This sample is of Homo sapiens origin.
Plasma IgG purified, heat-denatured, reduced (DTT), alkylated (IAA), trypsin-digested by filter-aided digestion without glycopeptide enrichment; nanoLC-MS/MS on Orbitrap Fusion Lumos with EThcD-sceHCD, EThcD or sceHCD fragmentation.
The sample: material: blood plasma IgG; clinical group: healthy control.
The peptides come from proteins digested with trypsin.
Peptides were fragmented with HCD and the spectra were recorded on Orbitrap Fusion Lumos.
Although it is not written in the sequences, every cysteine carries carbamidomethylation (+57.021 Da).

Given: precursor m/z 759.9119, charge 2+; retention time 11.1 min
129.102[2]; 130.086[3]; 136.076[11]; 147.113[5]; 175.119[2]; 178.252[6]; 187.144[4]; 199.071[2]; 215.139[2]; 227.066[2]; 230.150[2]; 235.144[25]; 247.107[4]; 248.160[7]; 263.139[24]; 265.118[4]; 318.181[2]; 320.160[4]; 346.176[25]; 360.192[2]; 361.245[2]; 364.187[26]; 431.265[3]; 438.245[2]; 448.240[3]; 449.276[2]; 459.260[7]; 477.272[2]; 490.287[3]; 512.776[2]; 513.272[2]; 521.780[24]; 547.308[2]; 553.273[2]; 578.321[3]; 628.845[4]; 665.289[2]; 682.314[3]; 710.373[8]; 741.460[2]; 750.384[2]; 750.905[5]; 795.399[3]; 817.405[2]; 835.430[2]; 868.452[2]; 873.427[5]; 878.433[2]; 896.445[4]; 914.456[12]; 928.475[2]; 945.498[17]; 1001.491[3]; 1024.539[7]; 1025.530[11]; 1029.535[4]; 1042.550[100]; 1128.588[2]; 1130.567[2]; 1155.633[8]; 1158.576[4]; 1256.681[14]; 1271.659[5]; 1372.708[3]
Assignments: 147.113 = y1+, 248.160 = y2+, 361.245 = y3+, 490.287 = y4+, 945.498 = y8+, 1042.550 = y9+, 521.780 = y9++, 1155.633 = y10+, 578.321 = y10++, 1256.681 = y11+, 628.845 = y11++, 710.373 = y12++, 263.139 = b2+, 364.187 = b3+, 477.272 = b4+, 1029.535 = b9+, 1158.576 = b10+, 1271.659 = b11+, 1372.708 = b12+, 129.102 = y1-H2O+, 130.086 = y1-NH3+, 230.150 = y2-H2O+, 928.475 = y8-NH3+, 1024.539 = y9-H2O+, 1025.530 = y9-NH3+, 512.776 = y9-H2O++, 346.176 = b3-H2O+, 459.260 = b4-H2O+, 235.144 = a2+, 449.276 = a4+, 750.905 = p-H2O++, 187.144 = int TL-CO, 215.139 = int TL, 247.107 = int YT-H2O, 265.118 = int YT, 438.245 = int PPSR, 553.273 = int PPSRD, 682.314 = int PPSRDE, 136.076 = immonium Y
Interpretation: VYTLPPSRDELTK
Match confidence: 99%
Elemental formula: C68H111N17O22
Precursor mass error: +0.2 ppm
Explained intensity: 84%
Bonds covered: 9 of 12
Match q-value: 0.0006
Precursor neutral mass: 1517.809 Da
Specificity: one end was not made by the enzyme